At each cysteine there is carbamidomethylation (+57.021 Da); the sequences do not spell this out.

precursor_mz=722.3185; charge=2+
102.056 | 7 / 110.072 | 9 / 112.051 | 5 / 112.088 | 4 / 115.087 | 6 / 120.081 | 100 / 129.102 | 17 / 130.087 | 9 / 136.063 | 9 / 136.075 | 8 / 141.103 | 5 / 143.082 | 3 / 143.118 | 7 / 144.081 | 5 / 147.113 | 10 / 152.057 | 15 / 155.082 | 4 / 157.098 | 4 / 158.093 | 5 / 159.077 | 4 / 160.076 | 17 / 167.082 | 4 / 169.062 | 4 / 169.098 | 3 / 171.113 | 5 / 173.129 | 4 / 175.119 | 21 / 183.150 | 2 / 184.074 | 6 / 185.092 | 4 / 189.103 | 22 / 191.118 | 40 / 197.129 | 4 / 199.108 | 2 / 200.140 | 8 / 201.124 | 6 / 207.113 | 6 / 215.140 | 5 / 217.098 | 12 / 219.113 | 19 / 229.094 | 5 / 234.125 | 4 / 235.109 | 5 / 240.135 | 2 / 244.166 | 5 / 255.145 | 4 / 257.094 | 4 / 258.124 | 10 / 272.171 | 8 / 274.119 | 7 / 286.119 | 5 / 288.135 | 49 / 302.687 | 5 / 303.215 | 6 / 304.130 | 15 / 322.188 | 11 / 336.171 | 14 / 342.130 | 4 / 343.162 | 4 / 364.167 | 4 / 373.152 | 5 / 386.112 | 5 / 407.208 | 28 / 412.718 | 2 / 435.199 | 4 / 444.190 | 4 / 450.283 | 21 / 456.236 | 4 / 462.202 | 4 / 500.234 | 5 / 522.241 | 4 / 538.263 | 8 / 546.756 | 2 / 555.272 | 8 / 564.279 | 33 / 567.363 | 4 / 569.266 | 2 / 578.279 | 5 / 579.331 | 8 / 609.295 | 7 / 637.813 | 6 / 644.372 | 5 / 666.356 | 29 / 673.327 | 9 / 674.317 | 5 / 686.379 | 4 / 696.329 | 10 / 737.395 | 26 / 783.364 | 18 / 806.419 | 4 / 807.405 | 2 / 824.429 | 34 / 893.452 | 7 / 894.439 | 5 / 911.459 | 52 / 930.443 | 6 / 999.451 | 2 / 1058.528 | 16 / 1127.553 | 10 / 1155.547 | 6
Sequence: AFS[Phospho]FSSASEFRK [99%]
Calculated mass: 1442.6231 Da
Precursor mass error: -0.5 ppm
Intensity explained: 56%
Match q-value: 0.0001
Protein match: Protein BNI4 (NCU00064, Q7RX86)
Position in protein: 454-465
Protein's organism: Neurospora crassa
Order taken from the database: A1-F2
Identified fragments: 147.113 (y1), 303.215 (y2), 450.283 (y3), 579.331 (y4), 666.356 (y5), 737.395 (y6), 824.429 (y7), 412.718 (y7^2), 911.459 (y8), 456.236 (y8^2), 1058.528 (y9), 219.113 (b2), 386.112 (b3), 129.102 (y1-18), 130.087 (y1-17), 806.419 (y7-18), 807.405 (y7-17), 893.452 (y8-18), 894.439 (y8-17), 1127.553 (y10-98), 564.279 (y10-98^2), 637.813 (y11-98^2), 288.135 (b3-98), 435.199 (b4-98), 522.241 (b5-98), 191.118 (a2), 673.327 (precursor-98^2), 159.077 (int. SA), 207.113 (int. FS-28), 217.098 (int. FS-18), 235.109 (int. FS), 102.056 (Imm-E), 112.088 (Imm-R-17), 120.081 (Imm-F)

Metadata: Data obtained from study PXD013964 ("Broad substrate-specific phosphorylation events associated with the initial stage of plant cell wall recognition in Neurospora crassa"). The biological source of the sample is Neurospora crassa. Recorded for this sample: strain: FGSC 2489; genotype: wild type; medium: Vogel's salts, pre-grown on 2% sucrose; treatment: D-xylose; dose: 2 mM; time: 2 minute; extract: IMAC phosphopeptide enrichment. The sample was digested using trypsin. Mass spectrometer used: Q Exactive.